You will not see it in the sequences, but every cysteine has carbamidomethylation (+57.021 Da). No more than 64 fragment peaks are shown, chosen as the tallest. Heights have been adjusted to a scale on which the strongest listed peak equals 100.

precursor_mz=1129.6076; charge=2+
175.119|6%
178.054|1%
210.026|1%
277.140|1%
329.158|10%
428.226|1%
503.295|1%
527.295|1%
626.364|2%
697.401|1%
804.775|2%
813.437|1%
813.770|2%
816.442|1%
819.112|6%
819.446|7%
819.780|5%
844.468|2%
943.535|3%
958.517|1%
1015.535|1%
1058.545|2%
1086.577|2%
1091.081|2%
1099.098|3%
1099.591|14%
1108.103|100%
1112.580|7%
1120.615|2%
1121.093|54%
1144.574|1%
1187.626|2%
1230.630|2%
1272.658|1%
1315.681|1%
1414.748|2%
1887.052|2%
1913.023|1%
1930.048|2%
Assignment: RGDVVVAFNGK[+43.0058]EVQNVSQLR
Estimated probability: 80%
Could also be: something else, 20%
Precursor neutral mass: 2257.201 Da
Assigned peaks:
175.119 → y1
329.158 → b3
428.226 → b4
503.295 → y4
527.295 → b5
626.364 → b6
697.401 → b7
844.468 → b8
943.535 → y8
958.517 → b9
1015.535 → b10
1121.093 → precursor-NH3²⁺
1315.681 → b12
1414.748 → b13
1913.023 → y17-NH3
1930.048 → y17

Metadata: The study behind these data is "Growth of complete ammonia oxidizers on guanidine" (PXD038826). In terms of species, the sample is from Candidatus Nitrospira inopinata. Proteolytic enzyme: trypsin. The measurements used Q Exactive HF as the mass spectrometer and HCD for fragmentation.